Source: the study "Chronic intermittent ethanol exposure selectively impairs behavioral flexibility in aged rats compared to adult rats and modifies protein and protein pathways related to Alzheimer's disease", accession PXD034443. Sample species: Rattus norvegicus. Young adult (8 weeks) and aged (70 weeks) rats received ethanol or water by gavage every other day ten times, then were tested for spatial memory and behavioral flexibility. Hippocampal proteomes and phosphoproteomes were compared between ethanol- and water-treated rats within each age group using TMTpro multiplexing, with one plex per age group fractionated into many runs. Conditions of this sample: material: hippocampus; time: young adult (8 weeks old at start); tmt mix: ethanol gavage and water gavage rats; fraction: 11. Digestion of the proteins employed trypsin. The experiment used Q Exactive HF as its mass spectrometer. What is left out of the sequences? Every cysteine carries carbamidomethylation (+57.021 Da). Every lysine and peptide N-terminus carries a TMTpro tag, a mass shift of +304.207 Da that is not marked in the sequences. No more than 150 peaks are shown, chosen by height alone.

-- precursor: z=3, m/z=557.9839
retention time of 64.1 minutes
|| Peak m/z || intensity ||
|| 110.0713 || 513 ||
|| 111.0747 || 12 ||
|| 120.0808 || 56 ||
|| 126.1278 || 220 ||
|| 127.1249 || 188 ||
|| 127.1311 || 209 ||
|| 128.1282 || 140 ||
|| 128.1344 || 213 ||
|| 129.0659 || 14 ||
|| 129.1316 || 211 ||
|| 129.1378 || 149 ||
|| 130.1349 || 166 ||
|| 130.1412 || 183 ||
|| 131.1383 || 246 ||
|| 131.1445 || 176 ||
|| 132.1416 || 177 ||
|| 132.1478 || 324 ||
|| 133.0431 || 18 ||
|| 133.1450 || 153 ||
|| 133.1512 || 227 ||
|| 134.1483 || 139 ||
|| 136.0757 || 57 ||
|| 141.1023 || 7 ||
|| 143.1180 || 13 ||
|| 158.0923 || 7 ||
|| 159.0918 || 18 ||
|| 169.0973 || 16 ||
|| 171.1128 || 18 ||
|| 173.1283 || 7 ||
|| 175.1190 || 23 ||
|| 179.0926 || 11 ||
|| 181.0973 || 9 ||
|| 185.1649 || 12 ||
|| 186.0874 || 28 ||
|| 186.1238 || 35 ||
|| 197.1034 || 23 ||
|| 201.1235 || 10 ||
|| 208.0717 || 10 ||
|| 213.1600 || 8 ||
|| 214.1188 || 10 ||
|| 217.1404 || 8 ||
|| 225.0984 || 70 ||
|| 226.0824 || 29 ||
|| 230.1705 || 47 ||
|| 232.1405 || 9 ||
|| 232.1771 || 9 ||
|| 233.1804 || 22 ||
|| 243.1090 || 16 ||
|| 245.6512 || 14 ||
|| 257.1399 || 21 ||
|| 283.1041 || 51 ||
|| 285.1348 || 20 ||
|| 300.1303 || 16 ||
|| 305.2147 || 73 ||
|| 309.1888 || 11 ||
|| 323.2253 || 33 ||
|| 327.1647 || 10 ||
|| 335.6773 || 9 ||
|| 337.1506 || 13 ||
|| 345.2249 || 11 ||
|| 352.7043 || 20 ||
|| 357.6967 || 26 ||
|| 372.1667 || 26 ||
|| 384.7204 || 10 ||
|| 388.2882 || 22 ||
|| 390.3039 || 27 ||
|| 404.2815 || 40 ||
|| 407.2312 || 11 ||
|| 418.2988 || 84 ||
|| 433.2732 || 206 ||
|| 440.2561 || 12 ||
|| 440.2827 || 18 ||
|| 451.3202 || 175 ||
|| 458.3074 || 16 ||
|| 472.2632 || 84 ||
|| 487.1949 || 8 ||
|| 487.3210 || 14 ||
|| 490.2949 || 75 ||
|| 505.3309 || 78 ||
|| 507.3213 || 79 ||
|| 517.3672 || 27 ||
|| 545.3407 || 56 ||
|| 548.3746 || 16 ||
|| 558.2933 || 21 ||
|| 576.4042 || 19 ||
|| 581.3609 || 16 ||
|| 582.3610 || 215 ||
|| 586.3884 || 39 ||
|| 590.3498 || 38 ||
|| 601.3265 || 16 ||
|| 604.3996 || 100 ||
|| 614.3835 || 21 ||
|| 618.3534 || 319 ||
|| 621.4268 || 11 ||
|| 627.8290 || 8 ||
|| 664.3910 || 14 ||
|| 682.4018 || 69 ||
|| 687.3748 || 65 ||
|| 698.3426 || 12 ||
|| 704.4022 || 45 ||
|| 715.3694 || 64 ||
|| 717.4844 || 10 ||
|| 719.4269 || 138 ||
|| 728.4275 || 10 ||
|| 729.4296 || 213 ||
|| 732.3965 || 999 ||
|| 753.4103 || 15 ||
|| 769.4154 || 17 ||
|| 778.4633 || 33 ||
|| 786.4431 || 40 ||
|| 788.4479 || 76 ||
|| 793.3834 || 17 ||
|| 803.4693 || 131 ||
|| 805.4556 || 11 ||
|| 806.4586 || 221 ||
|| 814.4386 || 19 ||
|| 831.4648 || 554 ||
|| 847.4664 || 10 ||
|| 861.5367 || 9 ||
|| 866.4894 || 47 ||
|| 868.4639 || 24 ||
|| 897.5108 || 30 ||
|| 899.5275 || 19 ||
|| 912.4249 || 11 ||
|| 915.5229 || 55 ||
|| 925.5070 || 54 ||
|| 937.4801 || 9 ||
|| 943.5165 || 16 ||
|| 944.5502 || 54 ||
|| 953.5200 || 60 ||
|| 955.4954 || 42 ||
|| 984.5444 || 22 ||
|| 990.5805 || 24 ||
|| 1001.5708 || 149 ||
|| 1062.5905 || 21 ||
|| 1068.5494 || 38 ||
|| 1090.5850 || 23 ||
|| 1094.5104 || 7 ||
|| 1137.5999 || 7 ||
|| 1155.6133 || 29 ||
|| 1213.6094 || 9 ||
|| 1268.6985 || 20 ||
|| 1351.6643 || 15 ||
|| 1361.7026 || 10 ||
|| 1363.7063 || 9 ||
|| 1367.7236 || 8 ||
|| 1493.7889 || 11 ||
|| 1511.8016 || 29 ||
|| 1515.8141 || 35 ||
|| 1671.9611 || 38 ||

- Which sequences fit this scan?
  LSVN[Deamidated]SHFMK [0.99]

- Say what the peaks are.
  110.07 = imm(H) | 132.15 = reporter | 131.14 = reporter | 133.15 = reporter | 806.46 = b5 | 126.13 = reporter | 582.36 = y2 | 729.43 = y3 | 128.13 = reporter | 129.13 = reporter | 127.13 = reporter | 127.12 = reporter | 130.14 = reporter | 132.14 = reporter | 131.14 = reporter | 451.32 = y1 | 130.13 = reporter | 133.15 = reporter | 129.14 = reporter | 128.13 = reporter | 134.15 = reporter | 719.43 = b4 | 604.40 = b3 | 418.30 = b1 | 472.26 = b6²⁺ | 505.33 = b2 | 788.45 = b5-H2O | 305.21 = whole tag | 953.52 = y5 | 120.08 = imm(F) | 915.52 = a6 | 925.51 = b6-H2O | 866.49 = y4 | 586.39 = b3-H2O | 1068.55 = y6 | 778.46 = a5 | 390.30 = a1 | 372.17 = internal SHF | 1090.59 = b7 | 1062.59 = a7 | 576.40 = a3 | 943.52 = b6 | 487.32 = b2-H2O | 111.07 = imm(H) iso1 | 627.83 = y8²⁺ | 487.19 = internal N[Deamidated]SHF

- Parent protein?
  Acyl carrier protein (Ndufab1, A0ABK0LSE6), residues 98 to 106.

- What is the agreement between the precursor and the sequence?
  Calculation gives m/z 557.9843, hence an error of -0.7 ppm.